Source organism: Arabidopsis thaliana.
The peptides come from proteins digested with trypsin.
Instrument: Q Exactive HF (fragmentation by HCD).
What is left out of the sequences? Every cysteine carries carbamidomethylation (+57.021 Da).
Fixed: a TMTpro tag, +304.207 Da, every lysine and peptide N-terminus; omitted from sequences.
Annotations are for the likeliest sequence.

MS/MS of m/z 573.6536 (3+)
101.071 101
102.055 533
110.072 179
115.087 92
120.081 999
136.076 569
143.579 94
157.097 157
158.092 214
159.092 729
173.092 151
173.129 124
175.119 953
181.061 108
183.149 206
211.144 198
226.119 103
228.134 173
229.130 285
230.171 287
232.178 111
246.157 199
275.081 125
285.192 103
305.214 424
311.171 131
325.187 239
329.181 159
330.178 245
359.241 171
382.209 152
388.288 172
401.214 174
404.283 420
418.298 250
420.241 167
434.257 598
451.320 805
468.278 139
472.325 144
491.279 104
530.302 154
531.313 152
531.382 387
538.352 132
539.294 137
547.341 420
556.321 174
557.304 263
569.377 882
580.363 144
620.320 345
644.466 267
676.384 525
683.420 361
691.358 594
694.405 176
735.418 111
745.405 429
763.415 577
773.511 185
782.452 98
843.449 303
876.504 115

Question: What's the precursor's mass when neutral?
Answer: Multiplying (m/z − 1.00728) by 3 gives a neutral mass of 1717.939 Da.

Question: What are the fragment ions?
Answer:
y1	175.12
y2	246.16
y3	359.24
y4	472.33
y5	569.38
y5 2+	285.19
y6	683.42
y7	843.45
b1	434.26
b2	547.34
b3	676.38
b4	763.42
b5	876.50
y1-NH3	158.09
y2-NH3	229.13
b4-H2O	745.41
a4	735.42
internal NPI	325.19
immonium E	102.06
intact tag	305.21

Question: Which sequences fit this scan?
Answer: ELESLCNPIIAR, 99%

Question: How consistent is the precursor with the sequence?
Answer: Calculated m/z: 573.6525; error: +1.9 ppm.

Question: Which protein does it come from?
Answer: Heat shock 70 kDa protein 4 (HSP70-4, Q9LHA8), residues 604 to 615 (shared; other genes: 1).

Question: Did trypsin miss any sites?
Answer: None present.

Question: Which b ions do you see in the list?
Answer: b1, b2, b3, b4 and b5.